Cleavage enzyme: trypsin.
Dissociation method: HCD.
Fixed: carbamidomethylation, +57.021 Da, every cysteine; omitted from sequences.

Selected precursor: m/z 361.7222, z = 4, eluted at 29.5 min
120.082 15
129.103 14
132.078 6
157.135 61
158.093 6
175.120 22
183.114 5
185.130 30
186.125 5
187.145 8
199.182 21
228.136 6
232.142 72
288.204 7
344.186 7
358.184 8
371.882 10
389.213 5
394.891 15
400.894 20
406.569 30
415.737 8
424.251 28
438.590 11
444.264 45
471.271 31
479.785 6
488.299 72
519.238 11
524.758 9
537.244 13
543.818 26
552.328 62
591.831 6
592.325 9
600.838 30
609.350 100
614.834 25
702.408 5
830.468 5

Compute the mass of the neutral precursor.
The expression (m/z − 1.00728) × 4 evaluates to 1442.860 Da.

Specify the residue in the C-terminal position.
Residue: arginine (R).

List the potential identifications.
IINQKQFQRLR
Reliability: 99%
Could also be: nothing close

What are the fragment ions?
imm. F (120.082); y1-NH3 (158.093); y1 (175.120); a2 (199.182); int. IN (228.136); y2 (288.204); y9+++ (406.569); y6-NH3++ (415.737); y6++ (424.251); y10+++ (444.264); y7-NH3++ (479.785); y7++ (488.299); y8-NH3++ (543.818); y8++ (552.328); y9-NH3++ (600.838); y9++ (609.350); y5-NH3 (702.408); y6-NH3 (830.468)

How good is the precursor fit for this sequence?
Error in ppm: +8.8 (calculated m/z 361.7190).

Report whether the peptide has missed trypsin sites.
Yes; the enzyme missed 2, after K5 and R9.